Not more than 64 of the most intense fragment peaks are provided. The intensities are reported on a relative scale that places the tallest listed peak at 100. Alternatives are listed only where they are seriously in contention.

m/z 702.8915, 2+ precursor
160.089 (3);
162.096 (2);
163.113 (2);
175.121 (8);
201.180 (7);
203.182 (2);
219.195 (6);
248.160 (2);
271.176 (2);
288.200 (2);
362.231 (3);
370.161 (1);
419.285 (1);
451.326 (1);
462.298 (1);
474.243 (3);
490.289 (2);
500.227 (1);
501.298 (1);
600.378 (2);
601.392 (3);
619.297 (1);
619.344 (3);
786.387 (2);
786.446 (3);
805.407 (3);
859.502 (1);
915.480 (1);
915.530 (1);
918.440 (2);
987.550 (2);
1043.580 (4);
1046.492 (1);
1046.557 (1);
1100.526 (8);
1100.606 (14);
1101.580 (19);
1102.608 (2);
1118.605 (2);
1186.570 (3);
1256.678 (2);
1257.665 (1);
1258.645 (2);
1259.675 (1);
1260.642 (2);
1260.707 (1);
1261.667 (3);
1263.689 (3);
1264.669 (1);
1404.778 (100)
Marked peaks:
175.121,y1
288.200,y2
600.378,y5
786.446,y7
915.480,y8
362.231,b1
490.289,b3
619.344,b4
805.407,b6
1046.557,b8
271.176,y2-NH3
462.298,a3
1404.778,prec
Suggested sequence: [iTRAQ8plex]-GGAEGELQALR 90%
Mods: an iTRAQ 8-plex tag on the N-terminus
Precursor error: +0.6 ppm
Cleavages seen: 7 of 10
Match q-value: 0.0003
Organism: Homo sapiens
Neutral mass: 1403.768 Da

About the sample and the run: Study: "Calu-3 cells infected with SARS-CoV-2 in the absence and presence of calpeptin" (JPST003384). The material is from Homo sapiens. Experimental condition: strain: Calu-3; material: cells. The protease here was trypsin. The instrument used was TripleTOF 5600.